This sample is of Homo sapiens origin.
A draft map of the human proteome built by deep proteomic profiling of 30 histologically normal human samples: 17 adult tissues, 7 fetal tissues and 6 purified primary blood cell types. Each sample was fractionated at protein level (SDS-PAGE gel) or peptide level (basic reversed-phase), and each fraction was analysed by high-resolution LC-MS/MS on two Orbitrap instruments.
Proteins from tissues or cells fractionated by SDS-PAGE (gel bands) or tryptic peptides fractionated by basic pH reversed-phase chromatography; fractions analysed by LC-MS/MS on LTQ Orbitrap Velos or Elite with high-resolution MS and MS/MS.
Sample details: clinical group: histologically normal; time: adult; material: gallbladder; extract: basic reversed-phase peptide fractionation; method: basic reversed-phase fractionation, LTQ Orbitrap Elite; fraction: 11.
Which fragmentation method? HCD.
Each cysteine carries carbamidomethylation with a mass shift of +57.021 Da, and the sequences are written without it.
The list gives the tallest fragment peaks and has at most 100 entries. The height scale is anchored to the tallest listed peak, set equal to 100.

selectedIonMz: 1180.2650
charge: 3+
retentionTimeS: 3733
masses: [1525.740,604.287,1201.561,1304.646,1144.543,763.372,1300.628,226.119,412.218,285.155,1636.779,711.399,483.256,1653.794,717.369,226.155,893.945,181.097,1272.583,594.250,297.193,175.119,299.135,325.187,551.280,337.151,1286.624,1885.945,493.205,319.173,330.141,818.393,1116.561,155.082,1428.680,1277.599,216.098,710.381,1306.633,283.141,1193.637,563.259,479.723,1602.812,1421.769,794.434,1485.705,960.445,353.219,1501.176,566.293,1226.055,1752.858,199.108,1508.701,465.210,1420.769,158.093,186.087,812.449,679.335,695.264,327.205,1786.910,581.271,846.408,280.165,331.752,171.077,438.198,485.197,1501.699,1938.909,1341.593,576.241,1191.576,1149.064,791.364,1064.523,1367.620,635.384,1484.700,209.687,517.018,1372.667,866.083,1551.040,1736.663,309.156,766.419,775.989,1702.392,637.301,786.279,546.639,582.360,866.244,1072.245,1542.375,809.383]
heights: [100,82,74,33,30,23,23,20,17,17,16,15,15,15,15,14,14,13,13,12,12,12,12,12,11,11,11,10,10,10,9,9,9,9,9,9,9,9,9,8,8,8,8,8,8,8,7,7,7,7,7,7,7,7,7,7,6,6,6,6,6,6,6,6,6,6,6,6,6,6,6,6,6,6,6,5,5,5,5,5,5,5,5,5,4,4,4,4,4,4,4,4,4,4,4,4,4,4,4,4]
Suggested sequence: SQNYTPKPTVSTPTVNAVQPGAVGPSNELPGMSGR [secure]
Modifications: none; Elemental formula: C151H244N44O52S; Monoisotopic mass: 3537.7522 Da; Mass error: +5.9 ppm; Protein: Synaptopodin-2 (SYNPO2, Q9UMS6); Position in protein: 837-871
Peak identities: 155.082 [int. PG]; 158.093 [y1-NH3]; 175.119 [y1]; 181.097 [int. TP-H2O]; 186.087 [int. NA]; 199.108 [int. TP]; 216.098 [b2]; 226.119 [int. QP]; 226.155 [int. PK]; 283.141 [int. QPG]; 285.155 [int. VNA]; 299.135 [int. PSN]; 319.173 [y3]; 325.187 [int. VQP]; 327.205 [int. TPK]; 330.141 [b3]; 412.218 [int. PTVN]; 465.210 [a4]; 483.256 [int. PTVNA]; 493.205 [b4]; 576.241 [b5-H2O]; 594.250 [b5]; 604.287 [y6]; 717.369 [y7]; 763.372 [y16++]; 818.393 [y17-H2O++]; 846.408 [y8]; 893.945 [b17++]; 960.445 [y9]; 1116.561 [b10]; 1144.543 [y11]; 1201.561 [y12]; 1286.624 [b12-H2O]; 1300.628 [y13]; 1304.646 [b12]; 1428.680 [y15]; 1485.705 [b14-NH3]; 1508.701 [y16-NH3]; 1525.740 [y16]; 1636.779 [y17-NH3]; 1653.794 [y17]; 1752.858 [y18]; 1786.910 [b17]; 1885.945 [b18]